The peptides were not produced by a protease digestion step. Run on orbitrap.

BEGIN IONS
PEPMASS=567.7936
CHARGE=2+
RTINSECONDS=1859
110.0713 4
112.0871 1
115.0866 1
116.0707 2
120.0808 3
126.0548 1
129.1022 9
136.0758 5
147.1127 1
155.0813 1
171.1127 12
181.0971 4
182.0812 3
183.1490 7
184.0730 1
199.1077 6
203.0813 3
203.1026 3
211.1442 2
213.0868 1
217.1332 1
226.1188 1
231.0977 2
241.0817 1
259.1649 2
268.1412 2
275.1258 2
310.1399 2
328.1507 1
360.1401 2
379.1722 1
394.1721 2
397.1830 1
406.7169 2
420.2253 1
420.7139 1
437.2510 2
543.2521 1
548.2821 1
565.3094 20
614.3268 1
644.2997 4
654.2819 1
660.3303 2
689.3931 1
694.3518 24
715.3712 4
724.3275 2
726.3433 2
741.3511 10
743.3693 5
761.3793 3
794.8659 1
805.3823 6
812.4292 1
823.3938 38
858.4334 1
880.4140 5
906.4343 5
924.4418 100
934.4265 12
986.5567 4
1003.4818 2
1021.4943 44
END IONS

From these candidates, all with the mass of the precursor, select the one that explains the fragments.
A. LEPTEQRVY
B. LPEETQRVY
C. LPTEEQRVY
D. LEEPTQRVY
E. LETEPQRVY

Answer: C

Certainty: secure
Fragment matches:
112.09,imm R-NH3
136.08,imm Y
171.11,internal-PT-CO
181.10,internal-PT-H2O
182.08,y1
183.15,a2
199.11,internal-PT
203.10,internal-TE-CO
211.14,b2
213.09,internal-TE-H2O
231.10,internal-TE
310.14,internal-PTE-H2O
328.15,internal-PTE
360.14,internal-TEE
420.23,y3-NH3
437.25,y3
543.25,internal-EEQR
548.28,y4-NH3
565.31,y4
694.35,y5
741.35,internal-PTEEQR
805.38,y6-H2O
823.39,y6
906.43,y7-H2O
924.44,y7
1003.48,y8-H2O
1021.49,y8